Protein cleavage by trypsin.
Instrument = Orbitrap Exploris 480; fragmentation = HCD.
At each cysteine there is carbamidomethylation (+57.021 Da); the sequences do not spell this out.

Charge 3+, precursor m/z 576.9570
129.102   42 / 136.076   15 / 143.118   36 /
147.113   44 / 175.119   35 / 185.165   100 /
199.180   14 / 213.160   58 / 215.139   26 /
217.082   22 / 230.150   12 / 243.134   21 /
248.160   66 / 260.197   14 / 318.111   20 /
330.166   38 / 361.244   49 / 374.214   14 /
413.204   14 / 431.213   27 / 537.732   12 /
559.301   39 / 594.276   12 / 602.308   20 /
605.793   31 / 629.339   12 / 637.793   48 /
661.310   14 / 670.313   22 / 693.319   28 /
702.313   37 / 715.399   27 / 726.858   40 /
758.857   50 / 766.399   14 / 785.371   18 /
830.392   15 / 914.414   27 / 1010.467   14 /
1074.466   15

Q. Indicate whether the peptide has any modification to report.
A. Yes, the peptide carries oxidation on M11.

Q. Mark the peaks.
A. 175.119 is y1 +R; 830.392 is y7; 1074.466 is y9 +DE; 537.732 is y9^2+; 594.276 is y10^2+ +L; 637.793 is y11^2+ +S; 702.313 is y12^2+ +E; 758.857 is y13^2+ +L; 213.160 is b2 +VL; 629.339 is y6-CH4SO; 766.399 is y7-CH4SO; 1010.467 is y9-CH4SO; 605.793 is y11-CH4SO^2+; 670.313 is y12-CH4SO^2+; 726.858 is y13-CH4SO^2+; 185.165 is a2; 330.166 is internal LES

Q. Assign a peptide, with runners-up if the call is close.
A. VLLESLDEHEM(+15.99)GGKR (near certain)